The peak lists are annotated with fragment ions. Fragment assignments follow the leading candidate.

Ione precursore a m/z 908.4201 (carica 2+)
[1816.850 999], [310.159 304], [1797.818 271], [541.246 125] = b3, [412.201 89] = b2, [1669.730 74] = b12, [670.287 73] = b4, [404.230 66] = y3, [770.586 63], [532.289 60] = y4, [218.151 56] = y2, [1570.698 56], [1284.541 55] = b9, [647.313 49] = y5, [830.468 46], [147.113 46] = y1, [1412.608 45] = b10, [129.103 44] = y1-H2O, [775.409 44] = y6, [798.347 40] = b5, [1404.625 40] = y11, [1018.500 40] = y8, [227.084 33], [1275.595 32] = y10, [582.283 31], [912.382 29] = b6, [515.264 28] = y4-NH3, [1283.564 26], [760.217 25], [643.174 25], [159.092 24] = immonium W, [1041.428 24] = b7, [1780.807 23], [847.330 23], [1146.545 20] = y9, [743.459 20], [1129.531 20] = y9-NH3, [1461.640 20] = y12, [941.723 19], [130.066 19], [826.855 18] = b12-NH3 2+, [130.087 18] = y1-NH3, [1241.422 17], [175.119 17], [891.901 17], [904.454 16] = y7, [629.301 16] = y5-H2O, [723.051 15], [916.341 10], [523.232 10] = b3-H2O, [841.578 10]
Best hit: K[Biotin]GEEQNEKDQWAK - highly likely, 90%
Elemental formula: C77H118N22O27S
Theoretical neutral mass: 1814.8257 Da
Matched intensity: 37%
Bonds covered: 12 of 12
Protein: Sodium stibogluconate resistance protein (Tb07.27E10.660, Q57ZF5)
Residues: 67-79
Organism: Trypanosoma brucei

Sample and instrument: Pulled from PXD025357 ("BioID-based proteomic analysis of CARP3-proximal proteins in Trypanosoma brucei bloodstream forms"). Source organism: Trypanosoma brucei. Proteins were subjected to digestion with trypsin. Source instrument: Q Exactive. Fragment peaks have been charge-reduced to 1+ wherever their charge could be determined.